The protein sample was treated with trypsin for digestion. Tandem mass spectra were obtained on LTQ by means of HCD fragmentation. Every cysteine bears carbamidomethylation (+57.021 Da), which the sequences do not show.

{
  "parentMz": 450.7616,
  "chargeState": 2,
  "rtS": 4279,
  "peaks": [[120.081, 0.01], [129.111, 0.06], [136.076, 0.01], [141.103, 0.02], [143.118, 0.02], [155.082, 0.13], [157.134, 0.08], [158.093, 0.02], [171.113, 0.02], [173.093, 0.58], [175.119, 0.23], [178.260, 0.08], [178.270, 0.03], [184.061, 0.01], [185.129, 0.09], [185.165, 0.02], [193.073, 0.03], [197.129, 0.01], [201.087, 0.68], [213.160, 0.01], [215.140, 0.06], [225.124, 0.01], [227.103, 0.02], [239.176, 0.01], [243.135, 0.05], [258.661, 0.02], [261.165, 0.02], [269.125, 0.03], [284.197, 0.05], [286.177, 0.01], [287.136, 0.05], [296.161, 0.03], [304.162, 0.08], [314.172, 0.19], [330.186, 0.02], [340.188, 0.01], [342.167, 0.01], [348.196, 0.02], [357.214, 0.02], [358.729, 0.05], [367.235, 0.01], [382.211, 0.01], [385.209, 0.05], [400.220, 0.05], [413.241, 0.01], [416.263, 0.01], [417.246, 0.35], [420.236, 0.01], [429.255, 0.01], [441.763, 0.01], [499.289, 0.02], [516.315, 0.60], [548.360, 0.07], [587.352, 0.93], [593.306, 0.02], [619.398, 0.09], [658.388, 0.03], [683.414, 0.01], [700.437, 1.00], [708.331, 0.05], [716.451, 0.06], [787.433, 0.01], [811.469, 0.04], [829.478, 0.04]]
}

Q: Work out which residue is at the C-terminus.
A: Residue: arginine (R).

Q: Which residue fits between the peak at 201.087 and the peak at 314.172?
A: The difference is 113.085, which corresponds to leucine or isoleucine (L/I), residue mass 113.084.

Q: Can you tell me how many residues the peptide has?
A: It contains 8 residues.

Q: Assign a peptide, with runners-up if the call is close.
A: AELAVIER [very high, 99%]

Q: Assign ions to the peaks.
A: 143.118 [internal-AV-CO], 157.134 [internal-LA-CO], 158.093 [y1-NH3], 171.113 [internal-AV], 173.093 [a2], 175.119 [y1], 185.129 [internal-LA], 185.165 [internal-VI-CO], 201.087 [b2], 213.160 [internal-VI], 215.140 [internal-EL-CO], 225.124 [internal-EL-H2O], 243.135 [internal-EL], 258.661 [y4^2+], 284.197 [internal-LAV], 286.177 [a3], 287.136 [y2-NH3], 296.161 [b3-H2O], 304.162 [y2], 314.172 [b3], 357.214 [a4], 385.209 [b4], 400.220 [y3-NH3], 413.241 [internal-ELAV], 417.246 [y3], 499.289 [y4-NH3], 516.315 [y4], 587.352 [y5], 683.414 [y6-NH3], 700.437 [y6], 811.469 [y7-H2O], 829.478 [y7]

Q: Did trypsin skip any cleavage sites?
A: No missed sites.

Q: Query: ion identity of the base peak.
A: Ion y6 is the peak at m/z 700.437: the last 6 residues (LAVIER), charge 1+.

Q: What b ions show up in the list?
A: b2, b3 and b4.

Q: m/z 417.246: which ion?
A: The peak at m/z 417.246 is y3: the last 3 residues (IER), charge 1+.